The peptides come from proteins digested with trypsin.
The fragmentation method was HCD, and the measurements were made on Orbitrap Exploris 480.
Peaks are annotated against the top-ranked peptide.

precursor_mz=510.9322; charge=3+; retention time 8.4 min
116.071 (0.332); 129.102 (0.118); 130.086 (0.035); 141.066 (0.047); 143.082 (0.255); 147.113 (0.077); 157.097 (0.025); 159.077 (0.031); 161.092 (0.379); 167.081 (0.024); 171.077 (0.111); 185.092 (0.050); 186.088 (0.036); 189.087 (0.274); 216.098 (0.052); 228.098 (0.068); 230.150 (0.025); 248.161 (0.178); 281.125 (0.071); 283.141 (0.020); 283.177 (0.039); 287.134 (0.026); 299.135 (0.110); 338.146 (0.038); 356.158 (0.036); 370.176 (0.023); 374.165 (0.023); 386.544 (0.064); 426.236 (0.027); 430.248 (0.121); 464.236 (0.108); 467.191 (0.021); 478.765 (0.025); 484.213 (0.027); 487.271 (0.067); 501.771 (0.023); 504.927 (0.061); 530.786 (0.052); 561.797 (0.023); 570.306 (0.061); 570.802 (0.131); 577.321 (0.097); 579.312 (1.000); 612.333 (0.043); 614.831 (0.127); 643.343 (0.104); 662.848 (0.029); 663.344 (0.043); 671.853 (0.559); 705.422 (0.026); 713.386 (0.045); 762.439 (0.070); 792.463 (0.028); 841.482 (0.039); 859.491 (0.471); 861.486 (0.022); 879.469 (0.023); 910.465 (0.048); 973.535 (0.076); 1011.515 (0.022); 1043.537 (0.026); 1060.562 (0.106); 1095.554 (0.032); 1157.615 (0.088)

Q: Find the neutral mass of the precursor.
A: The value is 1529.775 Da, the product of (m/z − 1.00728) and 3.

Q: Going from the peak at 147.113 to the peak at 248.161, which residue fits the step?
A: It works out to 101.048, which fits threonine (T) (residue mass 101.048).

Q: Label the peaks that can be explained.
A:
116.071: y2-NH3²⁺
129.102: y1-H2O
130.086: y1-NH3
141.066: int(TG-H2O)
147.113: y1
157.097: int(PS-CO)
159.077: int(TG)
161.092: a2
167.081: int(PS-H2O)
171.077: b2-H2O
185.092: int(PS)
186.088: int(GGA)
189.087: b2
216.098: int(TGG)
228.098: b3-H2O
230.150: y2-H2O
248.161: y2
281.125: int(PSN-H2O)
283.141: int(GGAP)
283.177: int(PGK)
287.134: int(TGGA)
299.135: int(PSN)
356.158: b5-H2O
370.176: int(APSN)
374.165: b5
430.248: y8²⁺
464.236: y4
487.271: y9²⁺
504.927: prec-H2O³⁺
530.786: y10²⁺
570.306: y11-H2O²⁺
570.802: y11-NH3²⁺
577.321: y5
579.312: y11²⁺
612.333: int(PGKISE)
614.831: y12²⁺
643.343: y13²⁺
662.848: y14-H2O²⁺
663.344: y14-NH3²⁺
671.853: y14²⁺
705.422: y6
762.439: y7
841.482: y8-H2O
859.491: y8
973.535: y9
1043.537: y10-NH3
1060.562: y10
1157.615: y11

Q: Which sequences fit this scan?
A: STGGAPSNPGKISETK [0.99]

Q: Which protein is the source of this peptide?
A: Large ribosomal subunit protein uL29 (rpl29, Q6LXE6, Methanococcus maripaludis), residues 36 to 51.

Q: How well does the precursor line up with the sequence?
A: Error in ppm: +4.1 (calculated m/z 510.9301).